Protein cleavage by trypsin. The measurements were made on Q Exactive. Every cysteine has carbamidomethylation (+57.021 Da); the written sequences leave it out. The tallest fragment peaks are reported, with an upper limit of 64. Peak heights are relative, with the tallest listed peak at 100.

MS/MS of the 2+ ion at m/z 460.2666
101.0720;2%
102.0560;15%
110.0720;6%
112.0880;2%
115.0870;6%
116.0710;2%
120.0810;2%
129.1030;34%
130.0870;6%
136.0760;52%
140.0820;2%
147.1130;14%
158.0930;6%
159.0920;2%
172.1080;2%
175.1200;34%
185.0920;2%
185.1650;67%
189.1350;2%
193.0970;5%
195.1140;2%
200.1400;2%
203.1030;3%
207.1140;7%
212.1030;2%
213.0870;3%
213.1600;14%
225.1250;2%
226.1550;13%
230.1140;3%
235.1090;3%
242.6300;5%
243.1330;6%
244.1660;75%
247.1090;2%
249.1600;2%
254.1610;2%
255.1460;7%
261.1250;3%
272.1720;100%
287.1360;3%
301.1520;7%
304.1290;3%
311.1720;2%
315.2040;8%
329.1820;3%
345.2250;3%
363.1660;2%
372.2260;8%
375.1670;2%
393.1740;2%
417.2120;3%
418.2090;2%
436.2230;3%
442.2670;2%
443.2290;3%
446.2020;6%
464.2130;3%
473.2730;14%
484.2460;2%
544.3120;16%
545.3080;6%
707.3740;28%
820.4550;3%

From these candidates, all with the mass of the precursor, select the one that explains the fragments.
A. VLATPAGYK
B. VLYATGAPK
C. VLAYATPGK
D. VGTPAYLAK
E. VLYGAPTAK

B fits best. The b and y ion matches total 4 for A, 9 for B, 5 for C, 2 for D and 5 for E.

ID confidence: firm, 99%
Peak labels: 147.11 -> y1, 244.17 -> y2, 315.20 -> y3, 372.23 -> y4, 473.27 -> y5, 544.31 -> y6, 707.37 -> y7, 820.46 -> y8, 213.16 -> b2, 129.10 -> y1-H2O, 130.09 -> y1-NH3, 226.16 -> y2-H2O, 185.17 -> a2, 207.11 -> int(YA-CO), 212.10 -> int(ATG-H2O), 230.11 -> int(ATG), 235.11 -> int(YA), 301.15 -> int(ATGA), 136.08 -> imm Y